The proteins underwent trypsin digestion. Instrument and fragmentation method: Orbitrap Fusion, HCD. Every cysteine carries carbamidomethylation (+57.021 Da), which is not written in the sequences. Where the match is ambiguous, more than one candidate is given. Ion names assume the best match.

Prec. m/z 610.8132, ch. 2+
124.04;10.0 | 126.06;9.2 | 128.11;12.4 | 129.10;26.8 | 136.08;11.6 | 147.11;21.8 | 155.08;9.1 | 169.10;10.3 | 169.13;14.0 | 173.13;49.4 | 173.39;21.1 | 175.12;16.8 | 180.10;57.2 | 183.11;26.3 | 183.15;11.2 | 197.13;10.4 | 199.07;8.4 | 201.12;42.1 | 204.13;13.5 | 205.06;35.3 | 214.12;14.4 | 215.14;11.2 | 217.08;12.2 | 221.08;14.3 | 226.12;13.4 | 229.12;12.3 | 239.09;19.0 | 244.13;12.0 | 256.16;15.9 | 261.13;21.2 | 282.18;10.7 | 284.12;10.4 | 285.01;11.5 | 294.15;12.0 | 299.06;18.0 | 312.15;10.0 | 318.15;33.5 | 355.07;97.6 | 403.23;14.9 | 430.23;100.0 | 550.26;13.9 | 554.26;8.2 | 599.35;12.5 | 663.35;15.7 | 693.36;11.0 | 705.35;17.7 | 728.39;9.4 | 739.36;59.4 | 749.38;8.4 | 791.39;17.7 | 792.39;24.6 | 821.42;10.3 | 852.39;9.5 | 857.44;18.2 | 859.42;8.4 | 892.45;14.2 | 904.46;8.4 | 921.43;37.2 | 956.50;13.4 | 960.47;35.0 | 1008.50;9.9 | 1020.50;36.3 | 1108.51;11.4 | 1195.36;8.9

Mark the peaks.
129.10 -> y1-H2O, 147.11 -> y1, 173.13 -> a2, 183.11 -> b2-H2O, 201.12 -> b2, 282.18 -> b3-H2O, 294.15 -> y2, 550.26 -> y5, 599.35 -> y6-CH4SO, 663.35 -> y6, 728.39 -> y7-CH4SO, 792.39 -> y7, 857.44 -> y8-CH4SO, 921.43 -> y8, 956.50 -> y9-CH4SO, 1020.50 -> y9

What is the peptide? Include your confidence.
VTVEEINAAM[+15.9949]K - 99%

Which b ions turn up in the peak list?
b2.

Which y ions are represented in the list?
y1, y2, y5, y6, y7, y8 and y9.

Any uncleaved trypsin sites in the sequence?
It has none.